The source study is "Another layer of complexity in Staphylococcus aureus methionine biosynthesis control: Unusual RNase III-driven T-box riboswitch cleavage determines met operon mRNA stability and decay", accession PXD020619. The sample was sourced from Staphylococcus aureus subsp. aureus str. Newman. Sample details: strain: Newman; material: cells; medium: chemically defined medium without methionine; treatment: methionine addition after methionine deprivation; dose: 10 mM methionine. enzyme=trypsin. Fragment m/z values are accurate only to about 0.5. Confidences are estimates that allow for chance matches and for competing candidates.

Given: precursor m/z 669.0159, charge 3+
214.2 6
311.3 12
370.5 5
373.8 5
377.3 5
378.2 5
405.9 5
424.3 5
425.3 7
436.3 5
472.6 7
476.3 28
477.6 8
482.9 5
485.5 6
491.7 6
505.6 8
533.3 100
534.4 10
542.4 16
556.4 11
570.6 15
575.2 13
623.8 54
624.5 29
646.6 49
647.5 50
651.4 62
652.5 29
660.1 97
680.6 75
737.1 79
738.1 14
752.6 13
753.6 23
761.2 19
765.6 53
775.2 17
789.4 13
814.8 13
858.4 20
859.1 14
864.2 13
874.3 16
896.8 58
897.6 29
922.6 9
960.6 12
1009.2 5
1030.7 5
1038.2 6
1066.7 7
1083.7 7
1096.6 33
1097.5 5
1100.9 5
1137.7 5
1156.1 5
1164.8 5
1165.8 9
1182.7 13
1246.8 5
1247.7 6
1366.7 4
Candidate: (cam)-ALNQNDKELYILGVSDR [about even, 60%]
Fragment annotation:
377.3 → y3
476.3 → y4
533.3 → y5
646.6 → y6
922.6 → y8
1164.8 → y10
1083.7 → b9
542.4 → b9^2+
1246.8 → b10
623.8 → b10^2+
680.6 → b11^2+
737.1 → b12^2+
765.6 → b13^2+
814.8 → b14^2+
858.4 → b15^2+
752.6 → y13-H2O^2+
214.2 → a2
534.4 → y5 isotope